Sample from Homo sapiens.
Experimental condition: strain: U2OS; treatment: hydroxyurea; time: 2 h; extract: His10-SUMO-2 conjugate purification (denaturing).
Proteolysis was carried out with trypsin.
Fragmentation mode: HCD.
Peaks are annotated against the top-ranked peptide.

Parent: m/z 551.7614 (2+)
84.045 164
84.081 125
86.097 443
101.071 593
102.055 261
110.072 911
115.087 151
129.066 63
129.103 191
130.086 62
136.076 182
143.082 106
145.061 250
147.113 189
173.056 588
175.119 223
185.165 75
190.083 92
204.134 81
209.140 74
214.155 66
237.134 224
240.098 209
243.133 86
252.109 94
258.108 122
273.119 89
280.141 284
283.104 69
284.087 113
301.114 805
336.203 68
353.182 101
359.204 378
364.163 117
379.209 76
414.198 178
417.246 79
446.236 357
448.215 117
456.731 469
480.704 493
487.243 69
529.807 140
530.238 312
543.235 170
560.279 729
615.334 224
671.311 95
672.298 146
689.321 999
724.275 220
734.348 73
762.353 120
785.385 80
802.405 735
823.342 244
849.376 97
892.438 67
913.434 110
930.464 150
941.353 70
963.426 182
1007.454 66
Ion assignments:
| m/z | ion |
|---|---|
| 175.119 | y_1 |
| 359.204 | y_3 |
| 446.236 | y_4 |
| 560.279 | y_5 |
| 689.321 | y_6 |
| 802.405 | y_7 |
| 930.464 | y_8 |
| 173.056 | b_1 |
| 301.114 | b_2 |
| 414.198 | b_3 |
| 671.311 | y_6-H2O |
| 672.298 | y_6-NH3 |
| 785.385 | y_7-NH3 |
| 913.434 | y_8-NH3 |
| 456.731 | y_8-H2O^2+ |
| 283.104 | b_2-H2O |
| 284.087 | b_2-NH3 |
| 145.061 | a_1 |
| 273.119 | a_2 |
| 243.133 | int(LE) |
| 84.045 | imm E-H2O |
| 86.097 | imm L/I |
| 101.071 | imm Q |
| 102.055 | imm E |
Ranked matches:
1. [Carbamyl]-EQLENSPSR (confidence 0.99)
Modified residues: carbamylation on the N-terminus
Monoisotopic mass: 1101.5051 Da
Mass error: +2.9 ppm
Matched intensity: 56%
From protein: Cyclin-T1 (CCNT1, O60563)
Residues: 17-25
Species: Homo sapiens